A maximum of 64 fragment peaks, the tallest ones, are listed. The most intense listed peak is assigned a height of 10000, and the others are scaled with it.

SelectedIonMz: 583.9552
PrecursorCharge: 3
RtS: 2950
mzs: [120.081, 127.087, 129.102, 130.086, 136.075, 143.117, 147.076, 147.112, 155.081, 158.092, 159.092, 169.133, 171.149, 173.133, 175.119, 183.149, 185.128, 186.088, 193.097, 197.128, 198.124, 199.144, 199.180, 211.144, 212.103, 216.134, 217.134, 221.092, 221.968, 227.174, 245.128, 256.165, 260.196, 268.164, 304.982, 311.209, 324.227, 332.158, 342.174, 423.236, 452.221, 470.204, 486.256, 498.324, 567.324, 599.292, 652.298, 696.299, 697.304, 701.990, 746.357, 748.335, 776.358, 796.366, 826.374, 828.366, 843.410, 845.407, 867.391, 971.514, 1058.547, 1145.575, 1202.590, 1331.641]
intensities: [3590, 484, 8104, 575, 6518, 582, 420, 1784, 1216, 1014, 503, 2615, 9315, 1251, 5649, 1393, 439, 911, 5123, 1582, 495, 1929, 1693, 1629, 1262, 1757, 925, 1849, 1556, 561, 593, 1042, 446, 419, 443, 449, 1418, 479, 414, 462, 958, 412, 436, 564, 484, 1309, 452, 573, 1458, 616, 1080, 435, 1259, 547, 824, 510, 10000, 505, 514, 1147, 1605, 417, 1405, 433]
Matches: {"VVGYEGSSKPFFYNR": "99%"}
Chemical formula: C82H116N20O23
Monoisotopic mass: 1748.8522 Da
Precursor mass error: -4.8 ppm
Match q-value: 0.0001
Protein: Intermembrane lipid transfer protein VPS13C (Vps13c, Q8BX70)
Precursor neutral mass: 1748.844 Da
Residues the ladder does not order: Y13-N14
Labelled peaks: y1 +R = 175.119, y3 +YN = 452.221, y4 +F = 599.292, y5 +F = 746.357, y6 +P = 843.410, y7 +K = 971.514, y7++ = 486.256, y8 +S = 1058.547, y9 +S = 1145.575, y10 +G = 1202.590, y11 +E = 1331.641, y13++ +GY = 776.358, b2 +VV = 199.144, b3 +G = 256.165, y1-NH3 = 158.092, y6-NH3 = 826.374, a2 = 171.149, GY-CO internal = 193.097, SK-H2O internal = 198.124, SK internal = 216.134, PF-CO internal = 217.134, GY internal = 221.092, PF internal = 245.128, imm F = 120.081, imm Y = 136.075

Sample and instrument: The biological material was derived from Mus musculus. Protein cleavage by trypsin. MS instrument: Q Exactive HF | fragmentation: HCD.